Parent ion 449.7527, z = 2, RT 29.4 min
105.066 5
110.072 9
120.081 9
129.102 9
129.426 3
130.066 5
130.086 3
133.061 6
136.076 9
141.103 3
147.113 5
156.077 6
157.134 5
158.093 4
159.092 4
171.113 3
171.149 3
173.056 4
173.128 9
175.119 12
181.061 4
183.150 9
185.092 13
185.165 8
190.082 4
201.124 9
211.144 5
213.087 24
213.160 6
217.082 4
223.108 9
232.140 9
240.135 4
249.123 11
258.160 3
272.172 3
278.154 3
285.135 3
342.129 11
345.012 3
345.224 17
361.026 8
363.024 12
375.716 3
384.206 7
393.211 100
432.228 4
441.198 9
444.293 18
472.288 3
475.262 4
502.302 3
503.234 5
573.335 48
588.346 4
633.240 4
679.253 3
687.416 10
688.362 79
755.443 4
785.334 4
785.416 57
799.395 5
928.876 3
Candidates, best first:
* IPDEVLGR (99%)
Modified residues: none
Theoretical neutral mass: 897.4920 Da
Bond coverage: 7 of 7
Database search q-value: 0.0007
Protein match: Phosphoribosylaminoimidazole-succinocarboxamide synthase (purC, P9WHN1)
Location: 79-86
Protein's organism: Mycobacterium tuberculosis
Precursor neutral mass: 897.491 Da
Assignments:
y1-NH3 158.09
int(LG) 171.11
y1 175.12
a2 183.15
int(PD-CO) 185.09
int(VL-CO) 185.17
b2 211.14
int(PD) 213.09
int(VL) 213.16
y2 232.14
int(PDE) 342.13
y3 345.22
y7-H2O²⁺ 384.21
y7²⁺ 393.21
int(PDEV) 441.20
y4 444.29
y5 573.34
y6 688.36
y7 785.42

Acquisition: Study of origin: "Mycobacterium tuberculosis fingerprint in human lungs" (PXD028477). The study covers Homo sapiens and Mycobacterium tuberculosis H37Rv. EBC lyophilised; 35 µg protein in 5% SDS, TCEP/chloroacetamide, S-Trap trypsin digestion; nanoLC C18 50 cm, 60 min gradient, Q Exactive HF-X DDA top12 HCD; Mascot search against human and M. tuberculosis H37Rv. The sample: material: exhaled breath condensate; extract: total protein, trypsin digest. Proteins were digested with trypsin. Data acquired on Q Exactive HF-X.